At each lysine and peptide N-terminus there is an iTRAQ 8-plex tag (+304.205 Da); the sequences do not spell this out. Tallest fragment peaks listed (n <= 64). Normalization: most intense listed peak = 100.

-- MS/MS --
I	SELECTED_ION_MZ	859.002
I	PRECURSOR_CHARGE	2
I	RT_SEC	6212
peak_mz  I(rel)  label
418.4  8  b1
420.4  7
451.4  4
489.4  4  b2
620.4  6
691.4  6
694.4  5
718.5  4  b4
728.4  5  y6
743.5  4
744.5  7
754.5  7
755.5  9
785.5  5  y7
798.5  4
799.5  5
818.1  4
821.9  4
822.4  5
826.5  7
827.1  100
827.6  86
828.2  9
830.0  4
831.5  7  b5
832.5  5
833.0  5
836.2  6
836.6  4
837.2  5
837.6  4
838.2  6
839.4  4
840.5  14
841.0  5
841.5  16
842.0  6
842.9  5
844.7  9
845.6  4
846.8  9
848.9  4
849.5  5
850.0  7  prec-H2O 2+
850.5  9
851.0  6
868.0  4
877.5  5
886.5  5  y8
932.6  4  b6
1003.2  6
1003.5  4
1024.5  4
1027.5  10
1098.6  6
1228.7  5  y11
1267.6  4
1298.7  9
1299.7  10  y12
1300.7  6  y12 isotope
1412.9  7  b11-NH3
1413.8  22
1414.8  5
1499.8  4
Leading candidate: LATQLTGPVM[Oxidation]PIR
Confidence: good, 90%
Molecular formula: C69[13C]7H133N20[15N]O21S | Theoretical neutral mass: 1715.9911 Da | Explained intensity: 14% | Cleavages seen: 6 of 12 | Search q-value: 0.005

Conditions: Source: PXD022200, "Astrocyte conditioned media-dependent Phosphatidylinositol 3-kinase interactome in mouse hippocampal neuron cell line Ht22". Species sampled: Mus musculus. The study asks which proteins bind neuronal PI3K in response to astrocyte-secreted signals. The sample: strain: Ht22; material: cells; extract: PI3K p85 immunoprecipitate; mixed channels: astrocyte conditioned media x3, cell-free media x3, blocking-peptide negative control. Protein digestion was performed with trypsin. Peptides were fragmented with CID and the spectra were recorded on Orbitrap Fusion. Expect fragment mass errors of up to 0.5 m/z.